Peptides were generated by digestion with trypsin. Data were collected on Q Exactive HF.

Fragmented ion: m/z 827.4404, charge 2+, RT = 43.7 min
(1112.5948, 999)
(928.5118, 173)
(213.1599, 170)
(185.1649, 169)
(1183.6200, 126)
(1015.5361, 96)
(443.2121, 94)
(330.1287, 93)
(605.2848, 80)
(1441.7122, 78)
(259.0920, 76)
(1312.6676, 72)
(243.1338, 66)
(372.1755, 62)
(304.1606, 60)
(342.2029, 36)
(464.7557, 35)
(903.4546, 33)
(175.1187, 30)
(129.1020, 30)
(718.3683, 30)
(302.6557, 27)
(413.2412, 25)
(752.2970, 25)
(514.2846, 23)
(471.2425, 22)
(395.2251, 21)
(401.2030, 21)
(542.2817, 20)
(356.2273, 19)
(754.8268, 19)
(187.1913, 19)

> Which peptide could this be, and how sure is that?
* VLEEAPSPIITAEER: confident, 99%

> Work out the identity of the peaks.
y1 175.1187; y2 304.1606; y5 605.2848; y6 718.3683; y8 928.5118; y8++ 464.7557; y9 1015.5361; y10 1112.5948; y11 1183.6200; y12 1312.6676; y13 1441.7122; b2 213.1599; b3 342.2029; b4 471.2425; b5 542.2817; a2 185.1649; a5 514.2846; internal LE 243.1338; internal EE 259.0920; internal EEA 330.1287; internal LEE 372.1755; internal PSPI 395.2251; internal LEEA 443.2121

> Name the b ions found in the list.
b2, b3, b4 and b5.

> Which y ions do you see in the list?
y1, y2, y5, y6, y8, y9, y10, y11, y12 and y13.

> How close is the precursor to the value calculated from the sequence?
Against the calculated m/z of 827.4383, the error is +2.5 ppm.